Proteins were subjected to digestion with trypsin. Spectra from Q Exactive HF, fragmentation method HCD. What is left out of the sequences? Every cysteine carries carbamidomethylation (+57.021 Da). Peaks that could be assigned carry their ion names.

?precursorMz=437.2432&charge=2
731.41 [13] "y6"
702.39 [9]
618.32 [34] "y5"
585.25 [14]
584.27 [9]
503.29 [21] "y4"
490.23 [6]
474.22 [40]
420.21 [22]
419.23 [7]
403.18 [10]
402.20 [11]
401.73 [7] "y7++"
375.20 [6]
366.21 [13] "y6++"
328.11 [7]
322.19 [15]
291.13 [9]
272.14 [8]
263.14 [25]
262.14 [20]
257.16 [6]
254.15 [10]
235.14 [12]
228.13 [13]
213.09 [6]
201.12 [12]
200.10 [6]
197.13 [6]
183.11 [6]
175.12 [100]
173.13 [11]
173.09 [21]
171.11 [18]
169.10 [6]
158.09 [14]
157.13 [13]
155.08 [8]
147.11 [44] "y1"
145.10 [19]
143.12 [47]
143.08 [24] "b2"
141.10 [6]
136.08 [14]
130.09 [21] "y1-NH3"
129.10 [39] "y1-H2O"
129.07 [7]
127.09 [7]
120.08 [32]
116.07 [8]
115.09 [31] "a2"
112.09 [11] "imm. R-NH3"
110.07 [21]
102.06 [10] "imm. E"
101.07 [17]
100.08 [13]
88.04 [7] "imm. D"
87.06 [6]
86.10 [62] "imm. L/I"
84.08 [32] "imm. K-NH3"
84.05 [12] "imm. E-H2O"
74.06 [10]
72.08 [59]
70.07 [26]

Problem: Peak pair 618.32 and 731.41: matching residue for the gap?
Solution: The match is leucine or isoleucine (L/I): gap 113.09, residue mass 113.08.

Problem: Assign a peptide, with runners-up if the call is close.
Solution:
  AALDAERK [confident]

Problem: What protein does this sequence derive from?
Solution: Dynamin (dyn-1, P39055, Caenorhabditis elegans), residues 252 to 259.

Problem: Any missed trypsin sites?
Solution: 1, on the C-terminal side of R7.

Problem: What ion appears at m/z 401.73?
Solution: The peak at m/z 401.73 is assigned to y7++, which represents the last 7 residues (ALDAERK), charge 2+.

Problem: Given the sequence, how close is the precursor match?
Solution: The computed m/z is 437.2431; the error is therefore +0.3 ppm.